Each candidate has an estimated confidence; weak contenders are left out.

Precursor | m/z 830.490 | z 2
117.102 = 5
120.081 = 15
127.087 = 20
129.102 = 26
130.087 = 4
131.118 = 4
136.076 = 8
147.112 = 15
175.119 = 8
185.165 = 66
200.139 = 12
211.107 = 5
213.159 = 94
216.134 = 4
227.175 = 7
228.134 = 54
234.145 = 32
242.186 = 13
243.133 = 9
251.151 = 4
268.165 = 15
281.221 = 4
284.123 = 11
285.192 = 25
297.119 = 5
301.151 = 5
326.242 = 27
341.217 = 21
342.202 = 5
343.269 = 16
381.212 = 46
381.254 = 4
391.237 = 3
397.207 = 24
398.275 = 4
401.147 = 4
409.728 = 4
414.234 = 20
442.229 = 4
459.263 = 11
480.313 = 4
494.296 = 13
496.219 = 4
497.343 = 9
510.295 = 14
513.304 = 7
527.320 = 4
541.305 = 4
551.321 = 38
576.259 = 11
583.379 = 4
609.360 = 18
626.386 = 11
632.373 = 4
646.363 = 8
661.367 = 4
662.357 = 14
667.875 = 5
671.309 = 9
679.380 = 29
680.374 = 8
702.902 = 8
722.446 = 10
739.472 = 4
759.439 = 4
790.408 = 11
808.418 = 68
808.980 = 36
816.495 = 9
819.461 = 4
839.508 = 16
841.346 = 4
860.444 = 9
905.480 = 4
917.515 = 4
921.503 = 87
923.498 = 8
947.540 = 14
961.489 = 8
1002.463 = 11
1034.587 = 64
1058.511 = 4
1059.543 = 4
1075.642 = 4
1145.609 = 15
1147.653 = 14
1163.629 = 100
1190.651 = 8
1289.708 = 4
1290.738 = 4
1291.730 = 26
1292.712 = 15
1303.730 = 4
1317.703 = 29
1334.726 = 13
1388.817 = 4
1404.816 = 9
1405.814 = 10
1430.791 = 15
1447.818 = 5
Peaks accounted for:
147.112  y1
234.145  y2
381.212  y3
494.296  y4
551.321  y5
679.380  y6
808.418  y7
921.503  y8
1034.587  y9
1163.629  y10
1334.726  y11
667.875  y11++
1447.818  y12
213.159  b2
326.242  b3
497.343  b4
626.386  b5
739.472  b6
129.102  y1-H2O
130.087  y1-NH3
216.134  y2-H2O
661.367  y6-H2O
662.357  y6-NH3
790.408  y7-H2O
1145.609  y10-H2O
1317.703  y11-NH3
1430.791  y12-NH3
480.313  b4-NH3
609.360  b5-NH3
722.446  b6-NH3
185.165  a2
227.175  LL internal
243.133  EI internal
285.192  LK(+43.01) internal
301.151  K(+43.01)E internal
398.275  LLK(+43.01) internal
414.234  LK(+43.01)E internal
527.320  LLK(+43.01)E internal
120.081  immonium F
Rank 1: VLLK(+43.01)EILEQGLFSK
Probability: 0.98
Alternatives: none found
Elemental formula: C77H130N18O22
Intensity explained: 62%
Measured neutral mass: 1658.965 Da

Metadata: The material is from Homo sapiens. Experimental condition: strain: LoVo. The sample was digested using trypsin. Fragment ions were generated by HCD.